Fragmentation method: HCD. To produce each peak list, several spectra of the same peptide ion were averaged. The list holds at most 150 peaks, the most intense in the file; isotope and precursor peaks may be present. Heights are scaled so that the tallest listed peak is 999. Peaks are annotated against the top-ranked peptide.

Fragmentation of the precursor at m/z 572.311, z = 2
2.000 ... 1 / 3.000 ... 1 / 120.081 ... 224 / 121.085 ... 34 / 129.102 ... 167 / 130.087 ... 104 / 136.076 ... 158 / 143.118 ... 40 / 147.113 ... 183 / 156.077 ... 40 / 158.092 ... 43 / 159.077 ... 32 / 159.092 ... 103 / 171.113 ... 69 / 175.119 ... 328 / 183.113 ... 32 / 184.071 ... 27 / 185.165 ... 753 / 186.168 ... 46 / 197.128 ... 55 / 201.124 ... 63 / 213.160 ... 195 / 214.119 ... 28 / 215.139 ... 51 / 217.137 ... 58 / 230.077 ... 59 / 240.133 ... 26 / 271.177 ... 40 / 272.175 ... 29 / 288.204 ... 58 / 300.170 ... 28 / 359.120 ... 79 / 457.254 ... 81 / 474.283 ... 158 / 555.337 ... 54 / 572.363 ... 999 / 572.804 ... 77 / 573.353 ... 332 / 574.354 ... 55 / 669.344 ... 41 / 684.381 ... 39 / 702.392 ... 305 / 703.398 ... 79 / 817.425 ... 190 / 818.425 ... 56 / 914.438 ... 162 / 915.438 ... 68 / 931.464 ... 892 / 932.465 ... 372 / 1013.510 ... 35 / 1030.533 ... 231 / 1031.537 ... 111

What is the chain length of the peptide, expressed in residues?
Peptide length = 9 residues.

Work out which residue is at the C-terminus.
Arginine, written R.

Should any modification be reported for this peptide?
None.

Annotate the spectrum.
158.092 = y1-NH3, 159.092 = Imm-W, 175.119 = y1, 185.165 = a2, 186.168 = a2 isotope, 213.160 = b2, 214.119 = internal VN, 230.077 = internal ND, 271.177 = y2-NH3, 272.175 = internal WL-CO, 288.204 = y2, 300.170 = internal WL, 359.120 = internal NDE, 457.254 = y3-NH3, 474.283 = y3, 555.337 = y4-H2O, 684.381 = y5-H2O, 702.392 = y5, 703.398 = y5 isotope, 817.425 = y6, 818.425 = y6 isotope, 914.438 = y7-NH3, 915.438 = y7-NH3 isotope, 931.464 = y7, 932.465 = y7 isotope, 1013.510 = y8-NH3, 1030.533 = y8, 1031.537 = y8 isotope

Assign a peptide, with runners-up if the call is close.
{"IVNDEVWLR": 0.99}